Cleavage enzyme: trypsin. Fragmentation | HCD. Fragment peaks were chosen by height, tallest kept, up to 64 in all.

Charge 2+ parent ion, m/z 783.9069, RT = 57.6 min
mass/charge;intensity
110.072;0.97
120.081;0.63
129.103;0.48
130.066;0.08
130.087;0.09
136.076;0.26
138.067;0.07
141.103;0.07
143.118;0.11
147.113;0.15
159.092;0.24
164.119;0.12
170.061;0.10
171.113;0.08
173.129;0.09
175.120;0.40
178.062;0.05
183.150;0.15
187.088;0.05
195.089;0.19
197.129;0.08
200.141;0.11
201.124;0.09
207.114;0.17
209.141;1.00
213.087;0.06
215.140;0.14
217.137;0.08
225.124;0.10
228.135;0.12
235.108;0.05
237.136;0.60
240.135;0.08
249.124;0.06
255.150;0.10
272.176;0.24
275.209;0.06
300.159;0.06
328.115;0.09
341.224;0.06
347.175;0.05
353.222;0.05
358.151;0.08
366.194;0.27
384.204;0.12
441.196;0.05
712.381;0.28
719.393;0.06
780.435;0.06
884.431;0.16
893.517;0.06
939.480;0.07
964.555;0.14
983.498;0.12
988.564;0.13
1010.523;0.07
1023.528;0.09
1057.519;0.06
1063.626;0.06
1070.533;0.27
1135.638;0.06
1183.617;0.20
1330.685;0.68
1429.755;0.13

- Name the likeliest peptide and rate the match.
    HVFLSVGDYFLNR | confident, 99%

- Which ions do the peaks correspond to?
  a2	209.141
imm. H	110.072
y11	1330.685
imm. F	120.081
b2	237.136
y1	175.120
y5	712.381
y9	1070.533
b3-H2O	366.194
imm. Y	136.076
y10	1183.617
y7	884.431
y12	1429.755
b3	384.204
internal LN	228.135
y8	983.498
internal LN-CO	200.141
internal LS	201.124
internal LS-CO	173.129

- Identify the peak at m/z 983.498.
  The ion at m/z 983.498 is y8, corresponding to the last 8 residues (VGDYFLNR), charge 1+.